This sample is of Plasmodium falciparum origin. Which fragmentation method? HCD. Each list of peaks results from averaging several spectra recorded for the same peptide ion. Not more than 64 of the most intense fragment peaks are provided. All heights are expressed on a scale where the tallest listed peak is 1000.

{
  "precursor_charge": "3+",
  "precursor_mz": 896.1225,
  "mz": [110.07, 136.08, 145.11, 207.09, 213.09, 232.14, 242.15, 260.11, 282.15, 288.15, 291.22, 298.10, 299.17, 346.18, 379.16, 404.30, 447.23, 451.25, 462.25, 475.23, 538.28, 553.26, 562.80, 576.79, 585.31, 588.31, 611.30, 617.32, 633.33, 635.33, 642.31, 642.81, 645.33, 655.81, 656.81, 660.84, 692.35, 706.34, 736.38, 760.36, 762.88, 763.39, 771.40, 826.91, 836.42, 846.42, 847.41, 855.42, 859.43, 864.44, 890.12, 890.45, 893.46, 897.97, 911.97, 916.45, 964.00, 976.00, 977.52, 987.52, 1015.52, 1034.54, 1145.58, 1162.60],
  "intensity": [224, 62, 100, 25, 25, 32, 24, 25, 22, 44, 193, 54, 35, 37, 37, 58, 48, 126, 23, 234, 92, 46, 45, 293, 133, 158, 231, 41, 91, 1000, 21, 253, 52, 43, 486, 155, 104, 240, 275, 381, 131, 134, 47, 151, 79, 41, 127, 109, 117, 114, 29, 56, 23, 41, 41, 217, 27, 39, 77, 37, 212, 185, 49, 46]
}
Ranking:
#1 (+144.10)-SNELGDVGVHC(+57.02)VLQGLQTPSC(+57.02)K(+144.10) - firm, 99%
Modifications: an iTRAQ 4-plex tag on the N-terminus, carbamidomethylation on C11, carbamidomethylation on C21 and an iTRAQ 4-plex tag on K22 | Chemical formula: C107[13C]6H188N32[15N]2O37S2 | Share of listed intensity explained: 80% | Backbone bonds with an ion: 21 of 21
Fragment annotation:
m/z 291.22: y1
m/z 451.25: y2
m/z 538.28: y3
m/z 635.33: y4
m/z 736.38: y5
m/z 864.44: y6
m/z 977.52: y7
m/z 1034.54: y8
m/z 1162.60: y9
m/z 836.42: y13²⁺
m/z 964.00: y16²⁺
m/z 232.14: b1
m/z 346.18: b2
m/z 475.23: b3
m/z 588.31: b4
m/z 645.33: b5
m/z 760.36: b6
m/z 859.43: b7
m/z 916.45: b8
m/z 1015.52: b9
m/z 576.79: b10²⁺
m/z 656.81: b11²⁺
m/z 706.34: b12²⁺
m/z 762.88: b13²⁺
m/z 826.91: b14²⁺
m/z 855.42: b15²⁺
m/z 911.97: b16²⁺
m/z 976.00: b17²⁺
m/z 617.32: y4-H2O
m/z 846.42: y6-H2O
m/z 847.41: y6-NH3
m/z 1145.58: y9-NH3
m/z 447.23: a3
m/z 987.52: a9
m/z 890.12: parent-H2O³⁺
m/z 890.45: parent-NH3³⁺
m/z 242.15: int(LQ)
m/z 260.11: int(C(+57.02)V)
m/z 298.10: int(HC(+57.02))
m/z 299.17: int(LQG)
m/z 110.07: immonium H
m/z 145.11: cleaved tag
m/z 763.39: b13²⁺ iso1